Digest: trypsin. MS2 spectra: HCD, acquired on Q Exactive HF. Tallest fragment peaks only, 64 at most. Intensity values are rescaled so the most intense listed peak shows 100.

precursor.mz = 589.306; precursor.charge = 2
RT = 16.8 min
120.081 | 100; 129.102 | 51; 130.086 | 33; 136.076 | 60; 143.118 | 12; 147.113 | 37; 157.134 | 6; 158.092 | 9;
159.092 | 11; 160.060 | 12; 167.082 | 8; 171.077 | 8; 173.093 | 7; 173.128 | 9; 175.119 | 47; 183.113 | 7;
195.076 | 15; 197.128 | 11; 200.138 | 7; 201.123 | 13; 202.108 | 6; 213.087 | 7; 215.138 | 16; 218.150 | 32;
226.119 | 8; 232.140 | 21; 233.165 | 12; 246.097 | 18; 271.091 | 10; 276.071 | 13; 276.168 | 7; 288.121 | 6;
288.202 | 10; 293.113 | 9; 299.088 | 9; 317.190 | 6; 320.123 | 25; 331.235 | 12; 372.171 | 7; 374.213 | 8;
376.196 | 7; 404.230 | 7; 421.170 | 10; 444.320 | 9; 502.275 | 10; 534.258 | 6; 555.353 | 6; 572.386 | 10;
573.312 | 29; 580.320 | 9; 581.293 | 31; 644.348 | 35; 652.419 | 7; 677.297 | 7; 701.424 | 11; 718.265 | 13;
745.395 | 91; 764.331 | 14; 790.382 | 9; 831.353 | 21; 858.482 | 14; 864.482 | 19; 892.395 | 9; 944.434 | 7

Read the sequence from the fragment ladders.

From precursor m/z 589.306 and charge 2+, the neutral mass comes to 1176.597 Da.

For the y series, read from the C-terminus and start from water plus a proton (19.018):
y1 175.119: +156.101 = R
y2 232.140: +57.021 = G
y4 374.213: +142.073 = perhaps A + A
y5 502.275: +128.062 = Q
y6 573.312: +71.037 = A
y7 644.348: +71.036 = A
y8 745.395: +101.047 = T
y9 858.482: +113.087 = L/I
Taking the last y ion from MH+ leaves 319.12 = residues left unassigned

b series, N-terminal residue first, counted from a proton (1.007):
b(n) 320.123: +319.116 = residues left unassigned
b(n) 534.258: +214.135 = perhaps L/I + T (order unknown)

These singly charged ions give only part of the sequence: {319.116}LTAAQ{142.073}GR. Mass does not tell L from I, so L stands for either.

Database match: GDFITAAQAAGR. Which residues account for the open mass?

GDF weighs 319.117, for the gap of 319.116.
AA weighs 142.074, for the gap of 142.073.
Its calculated mass is 1176.589 Da, and the precursor gives 1176.597.

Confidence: probable, 90%
Fragment assignments:
120.08	imm. F
158.09	y1-NH3
175.12	y1
232.14	y2
320.12	b3
374.21	y4
502.28	y5
534.26	b5
573.31	y6
644.35	y7
745.40	y8
858.48	y9